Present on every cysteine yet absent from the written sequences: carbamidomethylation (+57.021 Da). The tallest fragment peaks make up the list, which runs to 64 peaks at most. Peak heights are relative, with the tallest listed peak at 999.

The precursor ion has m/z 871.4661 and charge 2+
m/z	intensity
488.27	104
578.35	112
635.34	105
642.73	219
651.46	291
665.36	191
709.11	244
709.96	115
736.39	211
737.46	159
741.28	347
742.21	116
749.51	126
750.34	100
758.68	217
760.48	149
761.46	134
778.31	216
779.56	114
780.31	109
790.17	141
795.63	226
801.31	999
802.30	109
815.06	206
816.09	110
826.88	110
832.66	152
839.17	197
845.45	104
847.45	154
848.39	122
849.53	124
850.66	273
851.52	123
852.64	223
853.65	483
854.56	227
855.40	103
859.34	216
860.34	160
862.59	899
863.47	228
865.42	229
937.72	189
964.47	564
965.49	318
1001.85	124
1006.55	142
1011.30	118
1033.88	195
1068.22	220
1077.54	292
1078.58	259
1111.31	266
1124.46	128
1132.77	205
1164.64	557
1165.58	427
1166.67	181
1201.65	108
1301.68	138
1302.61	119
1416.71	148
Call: ILVDHSIVETFAQGGR (confidence 0.99)
Molecular formula: C77H124N22O24; Calculated mass: 1740.9159 Da; Intensity explained: 41%; Cleavages seen: 10 of 15; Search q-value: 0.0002; From protein: Beta-fructofuranosidase (KP509_18G082000, A0A8T2STB2); Stretches of unproven order: L2-V3, A12-R16
Peak identities:
488.27	104	y5
578.35	112	b5
635.34	105	y6
642.73	219	unknown
651.46	291	y12^2+
665.36	191	b6
709.11	244	unknown
709.96	115	unknown
736.39	211	y7
737.46	159	unknown
741.28	347	unknown
742.21	116	unknown
749.51	126	unknown
750.34	100	unknown
758.68	217	unknown
760.48	149	b7-H2O
761.46	134	unknown
778.31	216	b7
779.56	114	unknown
780.31	109	unknown
790.17	141	unknown
795.63	226	unknown
801.31	999	unknown
802.30	109	unknown
815.06	206	y15^2+
816.09	110	unknown
826.88	110	unknown
832.66	152	unknown
839.17	197	unknown
845.45	104	unknown
847.45	154	y8-H2O
848.39	122	unknown
849.53	124	a8
850.66	273	unknown
851.52	123	unknown
852.64	223	unknown
853.65	483	unknown
854.56	227	unknown
855.40	103	unknown
859.34	216	unknown
860.34	160	unknown
862.59	899	p-H2O^2+
863.47	228	unknown
865.42	229	y8
937.72	189	unknown
964.47	564	y9
965.49	318	y9 13C
1001.85	124	unknown
1006.55	142	b9
1011.30	118	unknown
1033.88	195	unknown
1068.22	220	unknown
1077.54	292	y10
1078.58	259	unknown
1111.31	266	unknown
1124.46	128	unknown
1132.77	205	unknown
1164.64	557	y11
1165.58	427	y11 13C
1166.67	181	unknown
1201.65	108	unknown
1301.68	138	y12
1302.61	119	y12 13C
1416.71	148	y13

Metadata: The biological source of the sample is Ceratopteris richardii. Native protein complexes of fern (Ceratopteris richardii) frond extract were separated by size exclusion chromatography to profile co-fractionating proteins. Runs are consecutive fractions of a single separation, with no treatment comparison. Protein digestion was performed with trypsin. Instrument | Orbitrap Fusion. The fragment scans are low resolution (about ±0.5 m/z).